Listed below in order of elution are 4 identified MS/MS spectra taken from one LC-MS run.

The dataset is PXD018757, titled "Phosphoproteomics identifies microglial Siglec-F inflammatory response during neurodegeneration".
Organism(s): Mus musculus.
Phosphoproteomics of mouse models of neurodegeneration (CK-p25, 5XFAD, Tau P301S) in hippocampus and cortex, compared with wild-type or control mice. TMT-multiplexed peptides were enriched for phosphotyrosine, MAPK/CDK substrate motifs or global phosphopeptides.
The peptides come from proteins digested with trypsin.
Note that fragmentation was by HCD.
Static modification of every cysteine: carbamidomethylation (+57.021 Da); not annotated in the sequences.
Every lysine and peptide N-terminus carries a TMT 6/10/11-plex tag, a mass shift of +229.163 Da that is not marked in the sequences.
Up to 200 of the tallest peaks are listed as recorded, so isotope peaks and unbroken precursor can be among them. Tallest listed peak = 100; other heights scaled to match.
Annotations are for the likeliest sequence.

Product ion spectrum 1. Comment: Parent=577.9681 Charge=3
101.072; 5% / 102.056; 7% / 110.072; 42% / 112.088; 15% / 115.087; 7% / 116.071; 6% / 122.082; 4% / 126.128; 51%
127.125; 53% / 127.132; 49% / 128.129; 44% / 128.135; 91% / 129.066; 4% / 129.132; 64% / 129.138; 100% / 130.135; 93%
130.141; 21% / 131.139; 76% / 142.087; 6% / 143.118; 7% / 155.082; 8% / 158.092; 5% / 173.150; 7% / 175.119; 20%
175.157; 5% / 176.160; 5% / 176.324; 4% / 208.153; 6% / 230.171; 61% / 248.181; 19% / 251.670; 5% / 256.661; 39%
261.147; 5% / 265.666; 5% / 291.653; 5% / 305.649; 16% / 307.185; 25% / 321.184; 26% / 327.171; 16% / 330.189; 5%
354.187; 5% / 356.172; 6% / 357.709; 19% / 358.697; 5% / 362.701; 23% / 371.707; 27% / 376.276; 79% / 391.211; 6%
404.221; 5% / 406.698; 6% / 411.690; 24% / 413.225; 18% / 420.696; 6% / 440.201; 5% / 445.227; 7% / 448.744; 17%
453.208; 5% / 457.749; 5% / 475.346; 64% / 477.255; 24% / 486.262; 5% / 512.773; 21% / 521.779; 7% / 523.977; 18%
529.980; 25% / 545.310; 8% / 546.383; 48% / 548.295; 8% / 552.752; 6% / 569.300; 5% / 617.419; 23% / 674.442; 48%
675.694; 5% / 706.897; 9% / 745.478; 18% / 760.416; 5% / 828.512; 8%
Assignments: 129.138 [reporter ion], 130.135 [reporter ion], 128.135 [reporter ion], 376.276 [y1], 131.139 [reporter ion], 475.346 [y2], 129.132 [reporter ion], 230.171 [cleaved tag], 127.125 [reporter ion], 126.128 [reporter ion], 127.132 [reporter ion], 546.383 [y3], 674.442 [y5], 128.129 [reporter ion], 256.661 [b3-H3PO4^2], 371.707 [b5-H3PO4^2], 321.184 [b4-H3PO4^2], 411.690 [b5-H2O^2], 617.419 [y4], 130.141 [reporter ion], 745.478 [y6], 305.649 [b3^2], 112.088 [imm(R-NH3)], 545.310 [p-H3PO4^3], 828.512 [y7-CH4SO], 445.227 [b6-H3PO4^2], 102.056 [imm(E)], 420.696 [b5^2], 101.072 [int AG-CO], 129.066 [int AG]
Possible identities:
1. RGS(+79.97)ETM(+15.99)AGAAVK, probability 98%

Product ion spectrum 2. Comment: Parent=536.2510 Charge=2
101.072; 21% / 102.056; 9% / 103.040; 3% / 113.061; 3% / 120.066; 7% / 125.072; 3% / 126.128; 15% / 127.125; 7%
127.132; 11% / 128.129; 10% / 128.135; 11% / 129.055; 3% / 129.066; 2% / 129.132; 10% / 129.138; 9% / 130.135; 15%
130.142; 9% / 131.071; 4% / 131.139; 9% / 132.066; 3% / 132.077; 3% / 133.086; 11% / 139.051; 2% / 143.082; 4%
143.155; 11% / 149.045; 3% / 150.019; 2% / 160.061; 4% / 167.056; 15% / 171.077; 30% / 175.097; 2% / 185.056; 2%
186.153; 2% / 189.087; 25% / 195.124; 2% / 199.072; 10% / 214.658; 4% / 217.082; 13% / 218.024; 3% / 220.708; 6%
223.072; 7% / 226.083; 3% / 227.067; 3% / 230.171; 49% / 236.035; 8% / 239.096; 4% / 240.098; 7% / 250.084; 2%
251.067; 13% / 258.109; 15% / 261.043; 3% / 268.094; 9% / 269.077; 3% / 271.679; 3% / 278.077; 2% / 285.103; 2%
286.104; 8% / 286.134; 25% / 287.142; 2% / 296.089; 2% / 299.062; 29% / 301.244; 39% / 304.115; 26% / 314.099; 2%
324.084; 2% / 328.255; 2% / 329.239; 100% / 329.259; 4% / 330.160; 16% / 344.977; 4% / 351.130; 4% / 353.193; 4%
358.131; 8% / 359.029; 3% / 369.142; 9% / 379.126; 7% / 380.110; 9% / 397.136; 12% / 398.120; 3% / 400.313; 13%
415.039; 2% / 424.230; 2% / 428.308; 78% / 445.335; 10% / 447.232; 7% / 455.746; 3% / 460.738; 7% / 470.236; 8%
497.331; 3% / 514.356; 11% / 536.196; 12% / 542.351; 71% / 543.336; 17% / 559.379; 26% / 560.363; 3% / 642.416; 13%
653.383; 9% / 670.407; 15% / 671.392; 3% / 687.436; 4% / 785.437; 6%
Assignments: 329.239 [b1], 428.308 [b2], 542.351 [b3], 230.171 [cleaved tag], 301.244 [a1], 304.115 [y3-H3PO4], 189.087 [y2-H3PO4], 101.072 [imm(Q)], 126.128 [reporter ion], 670.407 [b4], 130.135 [reporter ion], 400.313 [a2], 642.416 [a4], 128.135 [reporter ion], 514.356 [a3], 127.132 [reporter ion], 129.132 [reporter ion], 128.129 [reporter ion], 102.056 [y1-H2O], 653.383 [b4-NH3], 129.138 [reporter ion], 130.142 [reporter ion], 131.139 [reporter ion], 120.066 [y1], 127.125 [reporter ion], 785.437 [b5]
Possible identities:
1. VVNQDS(+79.97)T, probability 98%

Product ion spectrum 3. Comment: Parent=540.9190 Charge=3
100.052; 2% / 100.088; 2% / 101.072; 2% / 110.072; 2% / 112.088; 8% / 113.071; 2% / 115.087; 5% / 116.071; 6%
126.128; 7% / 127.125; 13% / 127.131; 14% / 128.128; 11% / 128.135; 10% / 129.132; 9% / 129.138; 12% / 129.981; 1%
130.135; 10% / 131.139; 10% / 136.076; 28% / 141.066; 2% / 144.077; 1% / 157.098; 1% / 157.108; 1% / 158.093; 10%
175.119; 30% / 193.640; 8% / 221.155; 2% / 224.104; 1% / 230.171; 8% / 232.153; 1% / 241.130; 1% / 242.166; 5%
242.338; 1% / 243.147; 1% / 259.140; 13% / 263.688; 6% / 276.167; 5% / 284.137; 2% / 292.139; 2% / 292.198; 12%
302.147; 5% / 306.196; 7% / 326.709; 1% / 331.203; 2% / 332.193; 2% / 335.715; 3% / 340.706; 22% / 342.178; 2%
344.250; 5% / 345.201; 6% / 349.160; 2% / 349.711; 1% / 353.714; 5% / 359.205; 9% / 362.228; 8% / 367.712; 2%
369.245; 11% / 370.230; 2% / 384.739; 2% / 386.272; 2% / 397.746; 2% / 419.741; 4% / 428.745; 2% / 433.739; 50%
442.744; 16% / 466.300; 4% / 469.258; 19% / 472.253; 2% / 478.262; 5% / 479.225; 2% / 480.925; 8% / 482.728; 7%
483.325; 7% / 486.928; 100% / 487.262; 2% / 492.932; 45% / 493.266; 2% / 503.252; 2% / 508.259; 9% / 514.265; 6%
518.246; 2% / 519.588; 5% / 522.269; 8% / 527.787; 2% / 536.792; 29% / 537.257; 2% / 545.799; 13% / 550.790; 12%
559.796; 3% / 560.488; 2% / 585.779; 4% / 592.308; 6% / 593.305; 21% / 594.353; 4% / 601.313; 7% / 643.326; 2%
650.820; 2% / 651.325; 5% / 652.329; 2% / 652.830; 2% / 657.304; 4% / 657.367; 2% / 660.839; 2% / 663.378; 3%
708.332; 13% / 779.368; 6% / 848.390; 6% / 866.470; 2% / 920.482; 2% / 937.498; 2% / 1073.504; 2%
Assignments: 433.739 [b6-H3PO4^2], 175.119 [y1], 136.076 [imm(Y)], 340.706 [b4-H3PO4^2], 593.305 [y5-CH4SO], 469.258 [b7-H3PO4^2], 127.131 [reporter ion], 127.125 [reporter ion], 708.332 [y6-CH4SO], 259.140 [y2-NH3], 129.138 [reporter ion], 550.790 [b8-H3PO4^2], 128.128 [reporter ion], 131.139 [reporter ion], 128.135 [reporter ion], 130.135 [reporter ion], 158.093 [y1-NH3], 359.205 [y3-CH4SO], 508.259 [p-H3PO4^3], 129.132 [reporter ion], 230.171 [cleaved tag], 112.088 [imm(R-NH3)], 193.640 [b1^2], 522.269 [y4-CH4SO], 482.728 [b6^2], 126.128 [reporter ion], 483.325 [b2], 306.196 [b3^2], 779.368 [y7-CH4SO], 276.167 [y2], 519.588 [p-CH4SO^3], 242.166 [b2^2], 657.304 [y5], 466.300 [b2-NH3], 594.353 [b3-NH3], 518.246 [b7^2], 866.470 [b6-H3PO4], 386.272 [b1], 101.072 [imm(Q)], 157.108 [y1-H2O]
Possible identities:
1. RPQS(+79.97)ADAYM(+15.99)TR, probability 99%

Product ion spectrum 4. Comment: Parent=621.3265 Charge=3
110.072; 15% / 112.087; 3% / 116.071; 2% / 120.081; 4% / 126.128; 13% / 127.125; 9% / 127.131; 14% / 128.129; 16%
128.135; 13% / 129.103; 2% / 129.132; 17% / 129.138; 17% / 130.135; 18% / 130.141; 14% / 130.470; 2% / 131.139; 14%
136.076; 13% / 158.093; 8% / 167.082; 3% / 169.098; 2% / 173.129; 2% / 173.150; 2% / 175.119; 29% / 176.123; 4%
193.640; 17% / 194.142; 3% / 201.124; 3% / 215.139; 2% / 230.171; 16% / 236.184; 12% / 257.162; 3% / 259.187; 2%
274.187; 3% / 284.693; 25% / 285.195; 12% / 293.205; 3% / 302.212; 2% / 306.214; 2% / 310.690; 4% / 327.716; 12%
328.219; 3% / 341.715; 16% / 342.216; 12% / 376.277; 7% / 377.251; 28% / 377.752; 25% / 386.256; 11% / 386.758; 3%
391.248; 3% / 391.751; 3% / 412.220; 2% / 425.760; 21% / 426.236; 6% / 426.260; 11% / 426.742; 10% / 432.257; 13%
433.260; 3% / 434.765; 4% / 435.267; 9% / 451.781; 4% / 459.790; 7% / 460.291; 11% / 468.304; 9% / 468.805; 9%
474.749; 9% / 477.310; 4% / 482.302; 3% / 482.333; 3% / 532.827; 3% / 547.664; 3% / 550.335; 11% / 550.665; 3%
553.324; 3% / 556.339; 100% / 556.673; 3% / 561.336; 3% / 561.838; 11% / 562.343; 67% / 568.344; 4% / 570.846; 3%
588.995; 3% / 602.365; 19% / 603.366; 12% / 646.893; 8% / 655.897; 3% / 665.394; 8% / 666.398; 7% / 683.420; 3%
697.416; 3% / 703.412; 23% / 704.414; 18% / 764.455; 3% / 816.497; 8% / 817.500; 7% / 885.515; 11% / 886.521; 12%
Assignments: 175.119 [y1], 284.693 [b3-H3PO4^2], 703.412 [y7], 602.365 [y6], 704.414 [y7 iso1], 130.135 [reporter ion], 129.138 [reporter ion], 193.640 [b1^2], 129.132 [reporter ion], 128.129 [reporter ion], 230.171 [cleaved tag], 341.715 [b4-H3PO4^2], 127.131 [reporter ion], 130.141 [reporter ion], 131.139 [reporter ion], 432.257 [y4], 128.135 [reporter ion], 126.128 [reporter ion], 342.216 [b4-H3PO4^2 iso1], 603.366 [y6 iso1], 285.195 [b3-H3PO4^2 iso1], 885.515 [y9-H3PO4], 127.125 [reporter ion], 474.749 [b6-H3PO4^2], 816.497 [y8], 158.093 [y1-NH3], 817.500 [y8 iso1], 176.123 [y1 iso1], 274.187 [y2], 194.142 [b1^2 iso1], 482.333 [b2-NH3], 257.162 [y2-NH3], 391.248 [b5-H3PO4^2], 433.260 [y4 iso1], 112.087 [imm(R-NH3)], 391.751 [b5-H3PO4^2 iso1]
Possible identities:
1. RLS(+79.97)NVS(+79.97)LTGLGTVR, probability 99%